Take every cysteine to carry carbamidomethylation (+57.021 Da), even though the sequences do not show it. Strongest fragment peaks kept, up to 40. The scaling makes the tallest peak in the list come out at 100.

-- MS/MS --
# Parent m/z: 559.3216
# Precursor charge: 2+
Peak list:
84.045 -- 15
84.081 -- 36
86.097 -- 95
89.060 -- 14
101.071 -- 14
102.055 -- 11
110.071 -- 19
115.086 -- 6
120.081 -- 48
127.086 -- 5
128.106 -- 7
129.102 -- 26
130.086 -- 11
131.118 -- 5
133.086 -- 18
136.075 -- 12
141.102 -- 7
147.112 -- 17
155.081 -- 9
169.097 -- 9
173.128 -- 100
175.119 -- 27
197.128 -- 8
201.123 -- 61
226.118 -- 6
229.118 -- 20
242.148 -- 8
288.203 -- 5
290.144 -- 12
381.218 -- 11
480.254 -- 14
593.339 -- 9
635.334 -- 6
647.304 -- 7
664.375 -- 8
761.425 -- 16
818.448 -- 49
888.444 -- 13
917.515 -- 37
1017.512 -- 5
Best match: TVVGPALAAYR (high, 99%)
Modifications: none
Molecular formula: C51H84N14O14
Calculated mass: 1116.6291 Da
Explained intensity: 59%
Cleavages seen: 7 of 10
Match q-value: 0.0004
Ions assigned: a_2 173.128, imm(L/I) 86.097, b_2 201.123, y_8 818.448, y_9 917.515, y_1 175.119, y_7 761.425, y_4 480.254, imm(Y) 136.075, y_7^2+ 381.218, y_5 593.339, internal PA 169.097, internal GP 155.081, y_6 664.375, internal PA-CO 141.102, internal GPA 226.118, internal GP-CO 127.086

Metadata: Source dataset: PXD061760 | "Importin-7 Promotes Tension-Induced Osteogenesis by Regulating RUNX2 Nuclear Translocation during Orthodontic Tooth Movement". The sample originates from Rattus norvegicus. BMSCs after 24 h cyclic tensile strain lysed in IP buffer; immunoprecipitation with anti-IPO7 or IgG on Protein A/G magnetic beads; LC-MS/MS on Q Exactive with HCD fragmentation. The protease used was trypsin. Analysis was carried out on Q Exactive. The software merged each recognised isotope cluster into one peak at charge 1.